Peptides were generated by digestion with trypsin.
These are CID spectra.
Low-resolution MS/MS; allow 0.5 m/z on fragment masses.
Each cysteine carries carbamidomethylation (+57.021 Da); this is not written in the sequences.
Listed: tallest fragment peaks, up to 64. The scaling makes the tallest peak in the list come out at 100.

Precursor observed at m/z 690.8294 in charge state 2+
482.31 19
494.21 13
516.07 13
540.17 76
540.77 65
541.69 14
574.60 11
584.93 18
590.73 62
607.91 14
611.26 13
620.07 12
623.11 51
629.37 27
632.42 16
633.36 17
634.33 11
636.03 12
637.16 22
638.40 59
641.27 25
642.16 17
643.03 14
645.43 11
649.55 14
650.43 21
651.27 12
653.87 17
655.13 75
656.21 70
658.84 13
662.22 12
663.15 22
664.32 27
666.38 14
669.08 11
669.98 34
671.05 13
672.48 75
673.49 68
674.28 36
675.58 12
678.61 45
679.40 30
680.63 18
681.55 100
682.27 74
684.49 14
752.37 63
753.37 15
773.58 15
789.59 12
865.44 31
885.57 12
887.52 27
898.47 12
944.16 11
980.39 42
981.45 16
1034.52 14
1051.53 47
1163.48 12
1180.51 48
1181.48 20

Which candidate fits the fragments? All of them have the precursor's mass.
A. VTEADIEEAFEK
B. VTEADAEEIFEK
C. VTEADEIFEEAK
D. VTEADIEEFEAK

Selected: D, VTEADIEEFEAK. Matched b and y ions per candidate: 12 for A, 7 for B, 11 for C and 14 for D.

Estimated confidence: 0.99
Peak labels: 494.21: y4 | 590.73: y10 2+ | 611.26: b6-H2O | 629.37: b6 | 641.27: y11 2+ | 681.55: precursor-H2O 2+ | 752.37: y6 | 753.37: y6 isotope | 865.44: y7 | 887.52: b8 | 980.39: y8 | 981.45: y8 isotope | 1034.52: b9 | 1051.53: y9 | 1163.48: b10 | 1180.51: y10 | 1181.48: y10 isotope